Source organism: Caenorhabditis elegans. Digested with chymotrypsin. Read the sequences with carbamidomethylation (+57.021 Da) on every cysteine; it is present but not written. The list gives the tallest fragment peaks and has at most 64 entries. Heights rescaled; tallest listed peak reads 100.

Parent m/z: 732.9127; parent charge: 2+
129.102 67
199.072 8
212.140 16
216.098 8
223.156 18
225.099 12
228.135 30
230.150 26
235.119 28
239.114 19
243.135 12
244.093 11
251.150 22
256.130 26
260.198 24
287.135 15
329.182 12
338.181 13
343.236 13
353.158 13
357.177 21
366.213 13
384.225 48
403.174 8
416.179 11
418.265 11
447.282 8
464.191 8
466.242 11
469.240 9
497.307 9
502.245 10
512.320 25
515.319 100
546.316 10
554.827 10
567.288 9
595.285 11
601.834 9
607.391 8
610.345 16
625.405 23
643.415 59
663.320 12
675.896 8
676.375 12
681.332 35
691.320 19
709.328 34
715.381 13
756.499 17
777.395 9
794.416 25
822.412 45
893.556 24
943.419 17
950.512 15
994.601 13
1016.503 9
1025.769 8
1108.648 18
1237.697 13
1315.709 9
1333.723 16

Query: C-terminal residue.
Leucine or isoleucine, written L/I.

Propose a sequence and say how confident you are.
GGLENTHIKPGTKL
Probability: 99%

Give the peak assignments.
260.20 [y2], 418.27 [y4], 515.32 [y5], 643.42 [y6], 756.50 [y7], 893.56 [y8], 447.28 [y8^2+], 994.60 [y9], 1108.65 [y10], 554.83 [y10^2+], 1237.70 [y11], 675.90 [y12^2+], 228.14 [b3], 357.18 [b4], 709.33 [b7], 822.41 [b8], 950.51 [b9], 1333.72 [b13], 343.24 [y3-H2O], 497.31 [y5-H2O], 625.41 [y6-H2O], 546.32 [y10-NH3^2+], 610.35 [y11-H2O^2+], 691.32 [b7-H2O], 1315.71 [b13-H2O], 329.18 [a4], 681.33 [a7], 794.42 [a8], 212.14 [int TK-H2O], 216.10 [int NT], 223.16 [int HI-CO], 230.15 [int TK], 239.11 [int TH], 243.14 [int LE], 244.09 [int EN], 251.15 [int HI], 256.13 [int PGT], 353.16 [int NTH], 384.23 [int KPGT], 466.24 [int NTHI]

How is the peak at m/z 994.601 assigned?
Assignment for m/z 994.601: y9, i.e. the last 9 residues (THIKPGTKL), charge 1+.

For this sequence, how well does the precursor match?
Computed m/z 732.9121, giving +0.8 ppm error.